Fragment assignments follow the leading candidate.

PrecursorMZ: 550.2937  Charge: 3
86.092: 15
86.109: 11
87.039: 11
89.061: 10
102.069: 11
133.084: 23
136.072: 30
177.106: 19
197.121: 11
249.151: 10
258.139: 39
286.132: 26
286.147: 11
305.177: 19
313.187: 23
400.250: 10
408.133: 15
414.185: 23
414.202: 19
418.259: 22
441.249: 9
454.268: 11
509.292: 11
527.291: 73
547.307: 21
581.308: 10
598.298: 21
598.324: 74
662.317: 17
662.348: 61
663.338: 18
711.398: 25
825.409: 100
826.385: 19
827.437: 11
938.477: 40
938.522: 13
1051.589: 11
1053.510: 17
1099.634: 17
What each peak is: y3 +SAK = 305.177 | y4 +L = 418.259 | y5 +E = 547.307 | y6 +D = 662.348 | y7 +Y = 825.409 | y8 +L = 938.477 | y9 +I = 1051.589 | b2 +(+57.02)-DI = 286.147 | b3 +Q = 414.202 | b4 +I = 527.291 | b5 +A = 598.324 | b6 +I = 711.398 | y4-18 = 400.250 | b4-18 = 509.292 | b5-17 = 581.308 | a2 = 258.139 | internal-QIA = 313.187
Leading candidate: (+57.02)-DIQIAILYDELSAK
Match confidence: more likely than not, 70%
Competing matches: none of these (less likely, 30%)
Observed mass: 1647.859 Da

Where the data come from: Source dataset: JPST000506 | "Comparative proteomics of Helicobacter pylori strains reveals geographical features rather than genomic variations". The sample: organism: Helicobacter pylori. Digestion of the proteins employed trypsin.